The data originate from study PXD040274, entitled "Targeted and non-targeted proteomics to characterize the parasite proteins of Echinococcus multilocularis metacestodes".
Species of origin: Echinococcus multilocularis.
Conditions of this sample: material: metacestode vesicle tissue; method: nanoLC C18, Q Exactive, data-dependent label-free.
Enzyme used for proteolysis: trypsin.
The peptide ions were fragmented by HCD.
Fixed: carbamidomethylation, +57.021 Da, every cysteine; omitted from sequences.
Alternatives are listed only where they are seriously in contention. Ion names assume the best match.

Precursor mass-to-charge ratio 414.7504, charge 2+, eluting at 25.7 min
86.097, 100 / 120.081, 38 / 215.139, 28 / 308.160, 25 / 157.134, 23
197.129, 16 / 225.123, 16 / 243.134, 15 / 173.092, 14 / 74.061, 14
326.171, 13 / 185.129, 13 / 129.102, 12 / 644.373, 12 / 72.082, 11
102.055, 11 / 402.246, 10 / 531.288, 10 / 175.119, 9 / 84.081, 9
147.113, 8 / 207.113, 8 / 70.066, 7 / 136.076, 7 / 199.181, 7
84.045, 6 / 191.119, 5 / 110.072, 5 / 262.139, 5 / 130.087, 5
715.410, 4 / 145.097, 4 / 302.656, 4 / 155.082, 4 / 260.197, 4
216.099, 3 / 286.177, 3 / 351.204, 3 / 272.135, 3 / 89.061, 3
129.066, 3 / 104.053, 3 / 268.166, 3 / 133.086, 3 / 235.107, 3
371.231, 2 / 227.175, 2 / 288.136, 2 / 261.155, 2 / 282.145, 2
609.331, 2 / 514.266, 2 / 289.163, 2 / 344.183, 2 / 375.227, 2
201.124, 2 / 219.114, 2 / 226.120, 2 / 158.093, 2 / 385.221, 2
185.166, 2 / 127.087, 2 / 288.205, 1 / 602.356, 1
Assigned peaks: y(1) +R 175.119, y(2) +N 289.163, y(3) +L 402.246, y(4) +E 531.288, y(5) +L 644.373, y(6) +A 715.410, b(2) +LA 185.129, y(1)-NH3 158.093, y(2)-NH3 272.135, y(3)-NH3 385.221, y(4)-NH3 514.266, a(2) 157.134, imm. E-H2O 84.045, imm. L/I 86.097, imm. E 102.055
ID: LALELNR
How sure: 0.99
Theoretical neutral mass: 827.4865 Da | Share of listed intensity explained: 38% | Bonds covered: 6 of 6 | Source protein: Protein farnesyltransferase/geranylgeranyltransferase type-1 subunit alpha (A0A068Y2V5)